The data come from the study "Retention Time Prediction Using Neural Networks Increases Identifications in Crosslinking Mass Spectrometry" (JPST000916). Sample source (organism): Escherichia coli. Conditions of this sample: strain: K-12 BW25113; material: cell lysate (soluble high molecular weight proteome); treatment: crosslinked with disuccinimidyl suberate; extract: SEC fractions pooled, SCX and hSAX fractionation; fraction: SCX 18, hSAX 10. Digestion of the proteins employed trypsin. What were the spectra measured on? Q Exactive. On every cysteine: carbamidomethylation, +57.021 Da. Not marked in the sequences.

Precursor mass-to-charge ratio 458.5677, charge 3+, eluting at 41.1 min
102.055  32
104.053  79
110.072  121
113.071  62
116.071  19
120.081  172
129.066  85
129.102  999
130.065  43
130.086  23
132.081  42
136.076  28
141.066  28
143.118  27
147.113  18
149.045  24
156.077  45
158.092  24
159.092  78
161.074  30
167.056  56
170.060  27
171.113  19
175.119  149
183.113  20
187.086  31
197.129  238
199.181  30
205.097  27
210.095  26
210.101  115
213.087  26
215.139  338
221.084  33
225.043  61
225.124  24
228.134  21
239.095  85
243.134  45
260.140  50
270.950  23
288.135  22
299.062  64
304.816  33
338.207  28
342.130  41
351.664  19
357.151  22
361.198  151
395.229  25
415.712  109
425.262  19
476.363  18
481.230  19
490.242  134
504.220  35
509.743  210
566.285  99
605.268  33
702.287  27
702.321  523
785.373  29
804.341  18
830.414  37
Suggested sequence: ELLGMKPDEWR [99%]
Modified residues: none
From protein: Oligopeptide transport ATP-binding protein OppF (oppF, P77737)
Residues: 87-97
Residues the ladder does not order: E1-L2
Peak labels: 102.055 (a1), 104.053 (immonium M), 143.118 (internal-LG-CO), 158.092 (y1-NH3), 159.092 (immonium W), 171.113 (internal-LG), 175.119 (y1), 213.087 (internal-PD), 215.139 (a2), 225.124 (b2-H2O), 243.134 (b2), 338.207 (b3-H2O), 342.130 (internal-PDE), 351.664 (y5++), 361.198 (y2), 395.229 (b4-H2O), 415.712 (y6++), 481.230 (y7++), 490.242 (y3), 509.743 (y8++), 566.285 (y9++), 605.268 (y4), 702.321 (y5), 830.414 (y6)